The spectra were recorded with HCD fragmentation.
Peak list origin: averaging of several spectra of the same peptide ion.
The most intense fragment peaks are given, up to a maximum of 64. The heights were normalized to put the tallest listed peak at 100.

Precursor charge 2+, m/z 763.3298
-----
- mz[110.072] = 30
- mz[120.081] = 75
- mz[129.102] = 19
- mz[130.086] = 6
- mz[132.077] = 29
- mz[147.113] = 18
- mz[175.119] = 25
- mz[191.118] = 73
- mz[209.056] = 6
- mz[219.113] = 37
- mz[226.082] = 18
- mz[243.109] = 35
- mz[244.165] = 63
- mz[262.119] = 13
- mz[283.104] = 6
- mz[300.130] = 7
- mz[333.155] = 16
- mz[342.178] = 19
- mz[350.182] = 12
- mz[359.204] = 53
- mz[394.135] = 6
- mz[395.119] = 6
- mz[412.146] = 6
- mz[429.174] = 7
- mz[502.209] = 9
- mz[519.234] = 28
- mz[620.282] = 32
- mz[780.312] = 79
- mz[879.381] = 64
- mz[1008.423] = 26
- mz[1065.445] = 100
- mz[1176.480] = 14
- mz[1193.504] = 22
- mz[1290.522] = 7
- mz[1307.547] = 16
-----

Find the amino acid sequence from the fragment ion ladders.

Precursor at m/z 763.3298 and 2+, hence neutral mass 1524.645 Da.

y series, read from the C-terminus, beginning at water plus a proton (19.018):
y1 175.119: +156.101 = R
y3 359.204: +184.085 = maybe P + S; order not shown
y(n) 519.234: +160.030 = maybe C + G; order not shown
y(n) 620.282: +101.048 = T
y(n) 780.312: +160.030 = maybe C + G; order not shown
y(n) 879.381: +99.069 = V
y(n) 1008.423: +129.042 = E
y(n) 1065.445: +57.022 = G
y(n) 1193.504: +128.059 = Q
y(n) 1307.547: +114.043 = N
What is left from the last y ion to MH+: 218.11 = maybe A + F; order not shown

The b-ion series, read from the N-terminus, with a start of 1.007 (one proton):
b2 219.113: +218.106 = maybe A + F; order not shown
b3 333.155: +114.042 = N

Putting the steps together: <218.106>NQGEV<160.030>T<160.030><184.085>R. This is not a full sequence.

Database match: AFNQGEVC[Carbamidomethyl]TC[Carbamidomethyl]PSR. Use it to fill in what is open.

218.106: AF, 218.106 by calculation
160.030: C[Carbamidomethyl], 160.031 by calculation
160.030: C[Carbamidomethyl], 160.031 by calculation
184.085: PS, 184.085 by calculation
Total: 1524.645 Da calculated, 1524.645 Da from the precursor.

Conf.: 0.99
Interpreted peaks:
- 1065.445: y9
- 780.312: y6
- 120.081: Imm-F
- 191.118: a2
- 879.381: y7
- 359.204: y3
- 219.113: b2
- 243.109: internal-NQ
- 620.282: y5
- 519.234: y4
- 1008.423: y8
- 175.119: y1
- 1193.504: y10
- 342.178: y3-NH3
- 333.155: b3
- 1307.547: y11
- 1176.480: y10-NH3
- 262.119: internal-FN
- 502.209: y4-NH3
- 1290.522: y11-NH3
- 429.174: internal-NQGE
- 300.130: internal-NQG